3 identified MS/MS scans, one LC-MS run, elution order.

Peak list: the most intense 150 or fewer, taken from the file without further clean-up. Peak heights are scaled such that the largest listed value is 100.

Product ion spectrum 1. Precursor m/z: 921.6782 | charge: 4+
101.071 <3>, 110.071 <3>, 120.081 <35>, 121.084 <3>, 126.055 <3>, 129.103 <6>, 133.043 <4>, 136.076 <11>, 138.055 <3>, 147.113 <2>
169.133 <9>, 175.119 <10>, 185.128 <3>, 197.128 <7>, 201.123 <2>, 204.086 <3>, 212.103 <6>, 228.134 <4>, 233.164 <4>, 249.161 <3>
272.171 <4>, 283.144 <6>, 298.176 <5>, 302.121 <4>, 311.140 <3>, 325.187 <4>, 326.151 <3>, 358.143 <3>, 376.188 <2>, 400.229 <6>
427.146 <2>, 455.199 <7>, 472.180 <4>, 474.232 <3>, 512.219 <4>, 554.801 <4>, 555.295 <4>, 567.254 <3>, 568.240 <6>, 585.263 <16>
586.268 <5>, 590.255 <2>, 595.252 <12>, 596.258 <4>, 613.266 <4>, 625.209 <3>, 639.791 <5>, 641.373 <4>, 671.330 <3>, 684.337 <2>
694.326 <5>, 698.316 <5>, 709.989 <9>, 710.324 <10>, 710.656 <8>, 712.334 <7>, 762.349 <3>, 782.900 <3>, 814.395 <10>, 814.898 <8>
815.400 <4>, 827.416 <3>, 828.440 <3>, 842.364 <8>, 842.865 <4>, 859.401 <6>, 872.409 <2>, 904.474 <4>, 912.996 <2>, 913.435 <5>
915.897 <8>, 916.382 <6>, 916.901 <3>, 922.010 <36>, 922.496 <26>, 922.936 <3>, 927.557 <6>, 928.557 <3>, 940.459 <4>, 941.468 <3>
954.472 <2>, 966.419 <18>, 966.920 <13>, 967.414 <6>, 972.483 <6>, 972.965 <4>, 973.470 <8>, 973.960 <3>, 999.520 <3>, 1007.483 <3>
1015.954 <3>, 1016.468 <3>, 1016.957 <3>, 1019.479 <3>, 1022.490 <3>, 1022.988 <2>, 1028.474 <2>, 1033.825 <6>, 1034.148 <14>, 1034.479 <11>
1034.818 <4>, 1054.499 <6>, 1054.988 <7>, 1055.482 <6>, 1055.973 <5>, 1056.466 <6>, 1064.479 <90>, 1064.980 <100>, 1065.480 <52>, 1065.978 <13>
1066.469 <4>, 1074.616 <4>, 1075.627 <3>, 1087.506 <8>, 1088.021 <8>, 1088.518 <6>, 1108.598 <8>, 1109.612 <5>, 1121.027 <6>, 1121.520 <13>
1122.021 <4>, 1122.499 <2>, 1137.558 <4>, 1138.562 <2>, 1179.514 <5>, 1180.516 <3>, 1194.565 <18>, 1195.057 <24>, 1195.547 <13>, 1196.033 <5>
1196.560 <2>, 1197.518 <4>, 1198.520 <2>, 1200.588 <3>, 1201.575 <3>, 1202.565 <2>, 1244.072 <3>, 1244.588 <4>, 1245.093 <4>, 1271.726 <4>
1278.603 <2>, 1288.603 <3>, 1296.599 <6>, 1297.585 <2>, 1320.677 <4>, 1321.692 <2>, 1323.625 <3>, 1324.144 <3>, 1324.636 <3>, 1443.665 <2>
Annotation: 175.119 [y1 +R] | 400.229 [y4 +PAG] | 1007.483 [y9] | 698.316 [y12^2 +C(+57.02)VE] | 762.349 [y13^2 +Q] | 842.364 [y14^2 +C(+57.02)] | 915.897 [y15^2 +F] | 966.419 [y16^2 +T] | 1015.954 [y17^2 +V] | 1064.479 [y18^2 +P] | 709.989 [y18^3] | 1121.027 [y19^2 +L] | 1194.565 [y20^2 +F] | 1244.072 [y21^2 +V] | 1033.825 [y27^3] | 228.134 [b2 +IN] | 585.263 [b6] | 1197.518 [b12] | 1296.599 [b13 +V] | 1443.665 [b14 +F] | 567.254 [b6-18] | 568.240 [b6-17] | 1179.514 [b12-18] | 169.133 [PV-28 internal] | 197.128 [PV internal] | 201.123 [TV internal] | 298.176 [PVT internal] | 326.151 [PPM internal] | 358.143 [PME internal] | 455.199 [PPME internal] | 512.219 [PPMEG internal] | 613.266 [PPMEGT internal] | 101.071 [imm(Q)] | 120.081 [imm(F)] | 133.043 [imm(C(cam))] | 121.084 [imm(F)+i] | 586.268 [b6+i] | 710.324 [y18^3+i] | 710.656 [y18^3+2i] | 842.865 [y14^2+i] | 966.920 [y16^2+i] | 967.414 [y16^2+2i] | 1064.980 [y18^2+i] | 1065.480 [y18^2+2i] | 1065.978 [y18^2+3i] | 1121.520 [y19^2+i] | 1122.021 [y19^2+2i] | 1180.516 [b12-18+i] | 1195.057 [y20^2+i] | 1198.520 [b12+i]
Top candidate: INDGGQPPMEGTVFLPVTFC(+57.02)QC(+57.02)VEGSC(+57.02)FRPAGR, 0.90
Calculated monoisotopic mass: 3682.6789 Da; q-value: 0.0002; Precursor neutral mass: 3682.684 Da
Further peaks fit a co-eluting peptide: FYSPNIMALASSQVGEDSLSHQPDPAIGVHLMDR (4+), giving 311.140 [b2] | 671.330 [y5] | 827.416 [y7] | 1108.598 [y10] | 1320.677 [y12]

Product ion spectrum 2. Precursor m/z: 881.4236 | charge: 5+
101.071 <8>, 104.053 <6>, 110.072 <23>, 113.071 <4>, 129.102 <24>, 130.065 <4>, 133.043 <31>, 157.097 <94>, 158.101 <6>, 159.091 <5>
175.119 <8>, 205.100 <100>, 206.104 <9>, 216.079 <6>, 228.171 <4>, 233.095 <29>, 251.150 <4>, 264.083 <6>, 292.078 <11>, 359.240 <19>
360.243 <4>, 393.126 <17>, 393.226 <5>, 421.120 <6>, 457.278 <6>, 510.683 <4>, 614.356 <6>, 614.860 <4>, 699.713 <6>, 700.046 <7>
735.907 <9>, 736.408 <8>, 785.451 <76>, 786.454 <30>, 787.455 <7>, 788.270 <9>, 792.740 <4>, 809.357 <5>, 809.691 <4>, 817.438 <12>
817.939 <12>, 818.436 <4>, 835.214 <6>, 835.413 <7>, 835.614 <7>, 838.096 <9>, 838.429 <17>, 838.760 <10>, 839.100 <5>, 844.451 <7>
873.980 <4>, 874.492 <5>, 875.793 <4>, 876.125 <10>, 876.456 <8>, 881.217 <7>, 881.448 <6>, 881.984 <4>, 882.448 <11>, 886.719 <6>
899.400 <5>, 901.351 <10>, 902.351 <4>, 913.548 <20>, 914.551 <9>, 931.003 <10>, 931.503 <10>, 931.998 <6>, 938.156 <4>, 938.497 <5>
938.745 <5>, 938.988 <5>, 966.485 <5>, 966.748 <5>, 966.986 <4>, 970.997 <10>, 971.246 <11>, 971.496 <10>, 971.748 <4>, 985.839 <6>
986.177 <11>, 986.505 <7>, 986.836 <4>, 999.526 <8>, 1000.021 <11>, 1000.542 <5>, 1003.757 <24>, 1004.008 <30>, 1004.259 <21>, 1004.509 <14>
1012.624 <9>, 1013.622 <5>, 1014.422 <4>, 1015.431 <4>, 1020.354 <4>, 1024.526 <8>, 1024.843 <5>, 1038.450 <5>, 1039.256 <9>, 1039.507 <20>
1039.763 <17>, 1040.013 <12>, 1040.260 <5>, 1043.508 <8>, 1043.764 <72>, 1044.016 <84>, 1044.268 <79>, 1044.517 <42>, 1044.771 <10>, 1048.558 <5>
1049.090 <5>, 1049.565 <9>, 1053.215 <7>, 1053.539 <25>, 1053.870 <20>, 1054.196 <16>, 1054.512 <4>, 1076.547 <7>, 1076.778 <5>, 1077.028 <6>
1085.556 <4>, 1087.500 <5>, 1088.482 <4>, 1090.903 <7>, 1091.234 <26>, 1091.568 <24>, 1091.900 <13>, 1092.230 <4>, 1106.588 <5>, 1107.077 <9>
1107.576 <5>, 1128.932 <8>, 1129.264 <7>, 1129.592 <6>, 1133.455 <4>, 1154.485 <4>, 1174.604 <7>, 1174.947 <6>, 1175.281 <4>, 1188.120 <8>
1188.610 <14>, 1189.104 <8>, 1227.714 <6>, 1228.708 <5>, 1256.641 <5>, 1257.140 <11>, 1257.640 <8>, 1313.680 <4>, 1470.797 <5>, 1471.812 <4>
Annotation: 175.119 [y1 +R] | 359.240 [y3 +AL] | 785.451 [y7] | 393.226 [y7^2] | 913.548 [y8 +K] | 457.278 [y8^2] | 1012.624 [y9 +V] | 1227.714 [y11 +SQ] | 614.356 [y11^2] | 1470.797 [y13 +GW] | 735.907 [y13^2] | 817.438 [y14^2 +Y] | 873.980 [y15^2 +L] | 931.003 [y16^2 +N] | 999.526 [y17^2 +H] | 699.713 [y18^3 +V] | 1106.588 [y19^2 +D] | 1188.120 [y20^2 +Y] | 1256.641 [y21^2 +H] | 838.096 [y21^3] | 875.793 [y22^3 +L] | 985.839 [y26^3] | 233.095 [b2 +TM] | 393.126 [b3 +C(+57.02)] | 1020.354 [b8] | 510.683 [b8^2] | 1088.482 [b28^3] | 205.100 [a2] | 421.120 [C(+57.02)ME internal] | 101.071 [imm(Q)] | 104.053 [imm(M)] | 110.072 [imm(H)] | 133.043 [imm(C(cam))] | 159.091 [imm(W)] | 206.104 [a2+i] | 360.243 [y3+i] | 614.860 [y11^2+i] | 700.046 [y18^3+i] | 736.408 [y13^2+i] | 786.454 [y7+i] | 787.455 [y7+2i] | 817.939 [y14^2+i] | 818.436 [y14^2+2i] | 838.429 [y21^3+i] | 838.760 [y21^3+2i] | 839.100 [y21^3+3i] | 876.125 [y22^3+i] | 876.456 [y22^3+2i] | 914.551 [y8+i] | 931.503 [y16^2+i] | 931.998 [y16^2+2i] | 986.177 [y26^3+i] | 986.505 [y26^3+2i] | 986.836 [y26^3+3i] | 1000.021 [y17^2+i] | 1013.622 [y9+i] | 1228.708 [y11+i] | 1257.140 [y21^2+i] | 1257.640 [y21^2+2i] | 1471.812 [y13+i]
Top candidate: TMC(+57.02)METEHILSDGSSVLHYDVHNLYGWSQVKPTLDALR, 0.99
Calculated monoisotopic mass: 4402.0821 Da; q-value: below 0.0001; Precursor neutral mass: 4402.082 Da

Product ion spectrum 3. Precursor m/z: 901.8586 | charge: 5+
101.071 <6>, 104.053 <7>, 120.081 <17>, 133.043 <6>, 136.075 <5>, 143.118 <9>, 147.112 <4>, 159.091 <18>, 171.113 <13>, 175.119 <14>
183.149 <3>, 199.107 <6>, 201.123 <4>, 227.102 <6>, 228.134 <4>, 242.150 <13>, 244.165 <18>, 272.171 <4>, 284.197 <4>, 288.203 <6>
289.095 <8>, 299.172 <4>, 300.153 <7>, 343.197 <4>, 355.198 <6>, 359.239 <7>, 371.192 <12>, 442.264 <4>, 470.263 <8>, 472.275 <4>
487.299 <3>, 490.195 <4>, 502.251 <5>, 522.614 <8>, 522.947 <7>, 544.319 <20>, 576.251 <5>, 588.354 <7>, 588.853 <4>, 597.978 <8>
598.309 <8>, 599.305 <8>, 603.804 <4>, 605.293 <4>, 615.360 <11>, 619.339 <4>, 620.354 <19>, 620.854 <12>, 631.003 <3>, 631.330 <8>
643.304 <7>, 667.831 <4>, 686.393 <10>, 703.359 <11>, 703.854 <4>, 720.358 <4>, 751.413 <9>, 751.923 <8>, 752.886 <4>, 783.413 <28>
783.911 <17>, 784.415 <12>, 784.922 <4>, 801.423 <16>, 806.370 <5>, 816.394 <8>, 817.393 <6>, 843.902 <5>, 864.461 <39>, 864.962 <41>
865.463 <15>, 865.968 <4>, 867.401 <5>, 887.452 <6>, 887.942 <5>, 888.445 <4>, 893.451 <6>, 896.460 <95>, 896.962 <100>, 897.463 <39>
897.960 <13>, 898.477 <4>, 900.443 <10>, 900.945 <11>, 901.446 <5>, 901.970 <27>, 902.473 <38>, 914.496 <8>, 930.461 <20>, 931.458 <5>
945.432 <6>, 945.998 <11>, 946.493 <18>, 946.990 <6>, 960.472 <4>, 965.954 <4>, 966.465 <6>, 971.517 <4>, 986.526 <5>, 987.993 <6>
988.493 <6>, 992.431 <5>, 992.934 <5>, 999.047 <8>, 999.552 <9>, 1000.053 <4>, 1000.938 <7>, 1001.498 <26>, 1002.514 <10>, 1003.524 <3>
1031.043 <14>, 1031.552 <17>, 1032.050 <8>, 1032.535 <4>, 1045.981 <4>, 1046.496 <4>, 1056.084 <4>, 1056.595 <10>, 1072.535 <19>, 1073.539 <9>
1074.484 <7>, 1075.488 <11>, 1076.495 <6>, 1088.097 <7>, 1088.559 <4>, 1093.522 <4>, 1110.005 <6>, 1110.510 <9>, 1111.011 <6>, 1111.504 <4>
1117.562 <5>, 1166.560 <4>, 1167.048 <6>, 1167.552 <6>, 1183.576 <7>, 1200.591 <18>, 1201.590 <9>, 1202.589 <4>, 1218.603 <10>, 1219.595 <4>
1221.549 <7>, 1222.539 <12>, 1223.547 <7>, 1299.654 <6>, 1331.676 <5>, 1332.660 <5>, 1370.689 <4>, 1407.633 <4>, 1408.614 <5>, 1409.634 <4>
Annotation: 175.119 [y1 +R] | 288.203 [y2 +L] | 620.354 [y11^2] | 783.413 [y14^2 +PND] | 522.614 [y14^3] | 896.460 [y16^2 +PE] | 597.978 [y16^3] | 945.998 [y17^2 +V] | 631.003 [y17^3] | 1031.043 [y19^2 +GI] | 242.150 [b3 +AGL] | 371.192 [b4 +E] | 470.263 [b5 +V] | 599.305 [b6 +E] | 843.902 [b15^2] | 965.954 [b17^2 +LM] | 1045.981 [b18^2 +C(+57.02)] | 1110.005 [b19^2 +Q] | 1166.560 [b20^2 +L] | 588.354 [y11-64^2] | 751.413 [y14-64^2] | 864.461 [y16-64^2] | 887.452 [y16-18^2] | 887.942 [y16-17^2] | 999.047 [y19-64^2] | 101.071 [a2] | 343.197 [a4] | 442.264 [a5] | 284.197 [LLG internal] | 104.053 [imm(M)] | 120.081 [imm(F)] | 133.043 [imm(C(cam))] | 136.075 [imm(Y)] | 522.947 [y14^3+i] | 588.853 [y11-64^2+i] | 598.309 [y16^3+i] | 620.854 [y11^2+i] | 783.911 [y14^2+i] | 784.415 [y14^2+2i] | 784.922 [y14^2+3i] | 864.962 [y16-64^2+i] | 865.463 [y16-64^2+2i] | 865.968 [y16-64^2+3i] | 888.445 [y16-17^2+i] | 896.962 [y16^2+i] | 897.463 [y16^2+2i] | 897.960 [y16^2+3i] | 946.493 [y17^2+i] | 946.990 [y17^2+2i] | 999.552 [y19-64^2+i] | 1000.053 [y19-64^2+2i] | 1031.552 [y19^2+i] | 1032.050 [y19^2+2i] | 1110.510 [b19^2+i] | 1111.011 [b19^2+2i] | 1111.504 [b19^2+3i]
Top candidate: AGLEVEPFESVHVYELMC(+57.02)QLLGIVPEPNDGNPGILRPM(+15.99)LR, 0.90
Calculated monoisotopic mass: 4504.2593 Da; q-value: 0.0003; Precursor neutral mass: 4504.257 Da
Further peaks fit a co-eluting peptide: AVEASNAYSSILQAVQAAEDAAGQALR (3+), giving 171.113 [b2] | 300.153 [b3] | 359.239 [y3] | 487.299 [y4] | 544.319 [y5] | 615.360 [y6] | 643.304 [b7] | 686.393 [y7] | 801.423 [y8] | 806.370 [b8] | 930.461 [y9] | 1001.498 [y10] | 1072.535 [y11] | 1093.522 [b11] | 1200.591 [y12]

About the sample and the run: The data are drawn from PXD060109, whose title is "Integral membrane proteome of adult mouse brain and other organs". The specimen is from Mus musculus. Experimental condition: genotype: wild type; material: intestine; extract: integral membrane fraction (carbonate-extracted); time: adult. The protease here was trypsin.